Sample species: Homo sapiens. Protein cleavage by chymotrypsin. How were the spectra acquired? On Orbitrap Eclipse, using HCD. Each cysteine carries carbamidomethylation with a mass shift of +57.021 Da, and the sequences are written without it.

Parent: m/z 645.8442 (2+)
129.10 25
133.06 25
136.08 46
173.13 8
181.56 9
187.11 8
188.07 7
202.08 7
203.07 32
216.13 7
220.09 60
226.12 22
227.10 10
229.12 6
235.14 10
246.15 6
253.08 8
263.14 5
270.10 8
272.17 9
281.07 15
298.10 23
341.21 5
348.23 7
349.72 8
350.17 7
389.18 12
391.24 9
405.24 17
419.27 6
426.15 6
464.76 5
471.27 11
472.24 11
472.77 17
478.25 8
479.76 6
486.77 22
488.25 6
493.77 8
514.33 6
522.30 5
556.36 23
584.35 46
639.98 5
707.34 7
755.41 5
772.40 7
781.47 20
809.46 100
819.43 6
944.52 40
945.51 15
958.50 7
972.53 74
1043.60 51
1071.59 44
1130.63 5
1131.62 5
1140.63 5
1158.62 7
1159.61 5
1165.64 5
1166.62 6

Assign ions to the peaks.
y1	133.06
immonium Y	136.08
a2	173.13
internal VS	187.11
y2-H2O	202.08
y2-NH3	203.07
y2	220.09
internal PQ	226.12
internal YV-CO	235.14
internal YV	263.14
b6++	341.21
internal YVS	350.17
internal PQY	389.18
b7++	405.24
b4	471.27
b8-NH3++	478.25
b8++	486.77
internal PQYV	488.25
a5	556.36
b5	584.35
y6	707.34
a7	781.47
b7	809.46
b8	972.53
a9	1043.60
b9	1071.59
a10	1130.63
a10 iso1	1131.62
b10	1158.62

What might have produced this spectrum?
TVRNLPQYVSN, 99%

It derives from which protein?
Non-POU domain-containing octamer-binding protein (NONO, Q15233), residues 151 to 161.